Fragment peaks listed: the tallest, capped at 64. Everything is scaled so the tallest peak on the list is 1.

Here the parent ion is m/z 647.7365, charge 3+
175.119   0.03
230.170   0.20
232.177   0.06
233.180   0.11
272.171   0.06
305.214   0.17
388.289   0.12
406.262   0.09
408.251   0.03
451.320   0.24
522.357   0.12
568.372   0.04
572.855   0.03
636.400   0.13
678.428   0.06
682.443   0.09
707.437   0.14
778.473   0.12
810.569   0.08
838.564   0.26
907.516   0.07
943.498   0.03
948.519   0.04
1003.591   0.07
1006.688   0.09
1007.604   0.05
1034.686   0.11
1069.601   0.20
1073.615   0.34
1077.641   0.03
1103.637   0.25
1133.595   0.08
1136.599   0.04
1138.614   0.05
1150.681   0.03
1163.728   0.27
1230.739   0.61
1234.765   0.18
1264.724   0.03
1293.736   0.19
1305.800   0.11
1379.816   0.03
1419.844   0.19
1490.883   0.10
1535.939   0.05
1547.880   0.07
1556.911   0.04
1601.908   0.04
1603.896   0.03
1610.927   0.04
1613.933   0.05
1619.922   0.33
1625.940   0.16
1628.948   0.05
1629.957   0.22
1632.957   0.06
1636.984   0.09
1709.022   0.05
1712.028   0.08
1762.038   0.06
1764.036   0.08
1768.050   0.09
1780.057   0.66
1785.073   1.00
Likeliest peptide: (tmtpro)-TK(tmtpro)PVEAANAK(tmtpro) (confident)
Modifications: a TMTpro tag on the N-terminus, a TMTpro tag on K2 and a TMTpro tag on K10 | Share of listed intensity explained: 32% | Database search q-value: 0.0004 | Neutral mass: 1940.188 Da | Residues whose order the peaks leave open: P3-V4
Fragment matches: b5 = 1163.73 | b2 = 838.56 | y8 = 1103.64 | y1 = 451.32 | b8 = 1419.84 | b6 = 1234.77 | cleaved tag = 305.21 | y4 = 707.44 | y3 = 636.40 | y5 = 778.47 | y2 = 522.36 | b4 = 1034.69 | b7 = 1305.80 | b9 = 1490.88 | b1 = 406.26 | a4 = 1006.69 | a2 = 810.57 | y6 = 907.52 | y9 = 1535.94

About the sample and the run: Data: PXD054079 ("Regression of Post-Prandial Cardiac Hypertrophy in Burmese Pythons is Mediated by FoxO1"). Sample species: Python bivittatus. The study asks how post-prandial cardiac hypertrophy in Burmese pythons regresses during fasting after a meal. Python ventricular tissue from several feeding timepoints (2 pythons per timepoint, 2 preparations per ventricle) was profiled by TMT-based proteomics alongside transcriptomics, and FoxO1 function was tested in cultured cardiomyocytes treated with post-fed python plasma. The proteins were cleaved with trypsin. MS used: Q Exactive HF-X. Fragment m/z values are singly charged equivalents where a charge could be assigned, and as recorded otherwise.